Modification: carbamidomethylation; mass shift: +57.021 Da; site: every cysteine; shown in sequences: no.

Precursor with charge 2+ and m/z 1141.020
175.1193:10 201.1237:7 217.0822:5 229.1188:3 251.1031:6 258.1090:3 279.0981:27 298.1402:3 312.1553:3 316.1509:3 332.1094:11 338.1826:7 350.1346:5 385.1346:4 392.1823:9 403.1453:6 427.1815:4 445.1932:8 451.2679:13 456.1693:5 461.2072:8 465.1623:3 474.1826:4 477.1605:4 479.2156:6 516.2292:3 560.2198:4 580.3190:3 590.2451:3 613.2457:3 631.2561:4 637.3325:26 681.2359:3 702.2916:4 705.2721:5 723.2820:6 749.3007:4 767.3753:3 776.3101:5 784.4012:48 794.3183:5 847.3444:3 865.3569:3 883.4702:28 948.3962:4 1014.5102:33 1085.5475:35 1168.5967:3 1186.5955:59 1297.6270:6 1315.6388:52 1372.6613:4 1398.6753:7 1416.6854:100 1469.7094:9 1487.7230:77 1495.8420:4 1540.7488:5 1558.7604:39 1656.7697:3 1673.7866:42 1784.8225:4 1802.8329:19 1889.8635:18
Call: YDLSEDAATETAMVFGELYR
Confidence: confident
Chemical formula: C100H149N23O36S; Calculated monoisotopic mass: 2280.0256 Da; Cleavages seen: 17 of 19; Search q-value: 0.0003; Protein: General stress protein 16U (yceD5, A0ABY3Z090); Location: 143-162
Annotation: y1 175.1193 | y2 338.1826 | y3 451.2679 | y5 637.3325 | y6 784.4012 | y7 883.4702 | y8 1014.5102 | y9 1085.5475 | y10 1186.5955 | y11 1315.6388 | y12 1416.6854 | y13 1487.7230 | y14 1558.7604 | y15 1673.7866 | y16 1802.8329 | y17 1889.8635 | b2 279.0981 | b3 392.1823 | b4 479.2156 | b6 723.2820 | b7 794.3183 | b8 865.3569 | y6-NH3 767.3753 | y11-H2O 1297.6270 | y12-H2O 1398.6753 | y13-H2O 1469.7094 | y14-H2O 1540.7488 | y15-NH3 1656.7697 | y16-H2O 1784.8225 | b4-H2O 461.2072 | b5-H2O 590.2451 | b6-H2O 705.2721 | b7-H2O 776.3101 | b8-H2O 847.3444 | b9-H2O 948.3962 | a2 251.1031 | internal LS 201.1237 | internal SE 217.0822 | internal DL 229.1188 | internal DAA 258.1090 | internal DLS-H2O 298.1402 | internal DLS 316.1509 | internal SED 332.1094 | internal SEDA 403.1453 | internal DLSE 445.1932

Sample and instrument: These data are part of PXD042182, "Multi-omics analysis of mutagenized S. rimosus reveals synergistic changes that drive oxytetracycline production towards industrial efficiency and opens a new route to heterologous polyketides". The sample was sourced from Streptomyces rimosus subsp. rimosus. The sample: material: cells. Protease: trypsin. The measurements were made on Q Exactive HF. Fragments with a clear isotope pattern were recalculated as singly charged ions.